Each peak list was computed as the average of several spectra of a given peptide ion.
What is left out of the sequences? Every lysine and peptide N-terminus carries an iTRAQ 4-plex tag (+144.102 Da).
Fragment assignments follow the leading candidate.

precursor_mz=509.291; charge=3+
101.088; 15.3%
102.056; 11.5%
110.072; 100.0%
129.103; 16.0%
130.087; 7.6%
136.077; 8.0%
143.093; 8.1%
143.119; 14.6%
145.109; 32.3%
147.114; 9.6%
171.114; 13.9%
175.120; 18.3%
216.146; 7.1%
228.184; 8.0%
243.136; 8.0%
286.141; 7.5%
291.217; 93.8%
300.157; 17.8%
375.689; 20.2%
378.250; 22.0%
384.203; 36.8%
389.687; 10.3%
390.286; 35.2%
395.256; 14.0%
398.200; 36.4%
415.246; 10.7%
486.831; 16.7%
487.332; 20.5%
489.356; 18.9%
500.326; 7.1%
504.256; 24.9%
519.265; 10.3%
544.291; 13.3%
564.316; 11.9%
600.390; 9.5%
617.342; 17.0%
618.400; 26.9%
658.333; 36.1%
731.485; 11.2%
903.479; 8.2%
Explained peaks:
- y1 +K, 291.217
- y2 +S, 378.250
- y4 +GE, 564.316
- b2 +HL, 395.256
- y8-H2O, 903.479
- immonium E, 102.056
- immonium H, 110.072
- cleaved tag, 145.109
Sequence: HLIPAANTGESK [strong]
Calculated monoisotopic mass: 1524.8504 Da
Residues the ladder does not order: H1-L2, I3-T8, G9-E10

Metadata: Source species: Plasmodium falciparum. MS/MS fragmentation: HCD.